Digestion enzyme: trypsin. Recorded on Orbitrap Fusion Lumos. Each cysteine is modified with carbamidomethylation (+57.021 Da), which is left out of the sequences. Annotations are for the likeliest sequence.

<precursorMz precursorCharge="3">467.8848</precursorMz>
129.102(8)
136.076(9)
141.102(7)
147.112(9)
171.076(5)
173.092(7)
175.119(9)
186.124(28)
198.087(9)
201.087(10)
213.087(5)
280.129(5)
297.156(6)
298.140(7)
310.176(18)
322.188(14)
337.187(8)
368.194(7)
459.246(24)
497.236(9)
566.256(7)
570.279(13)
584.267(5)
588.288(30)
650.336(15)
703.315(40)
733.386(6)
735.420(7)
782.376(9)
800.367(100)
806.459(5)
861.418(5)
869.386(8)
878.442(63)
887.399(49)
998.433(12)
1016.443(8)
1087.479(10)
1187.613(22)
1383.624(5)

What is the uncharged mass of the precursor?
1400.633 Da, i.e. (m/z − 1.00728) × 3.

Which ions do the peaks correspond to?
int. AE-CO 173.092 | y1 175.119 | b2-H2O 198.087 | int. AE 201.087 | int. PD 213.087 | b3-H2O 297.156 | b3-NH3 298.140 | y2 322.188 | b4-H2O 368.194 | y3 459.246 | b5-H2O 497.236 | y4-H2O 570.279 | b6-H2O 584.267 | y4 588.288 | y5 703.315 | y6 800.367 | y7-H2O 869.386 | y7 887.399 | y8-H2O 998.433 | y8 1016.443 | y9 1087.479

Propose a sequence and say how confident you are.
QSVAESPDEHFR, probability 99%

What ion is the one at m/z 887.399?
The ion y7 accounts for m/z 887.399: the last 7 residues (SPDEHFR), charge 1+.

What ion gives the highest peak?
m/z 800.367, ion y6, the last 6 residues (PDEHFR), charge 1+.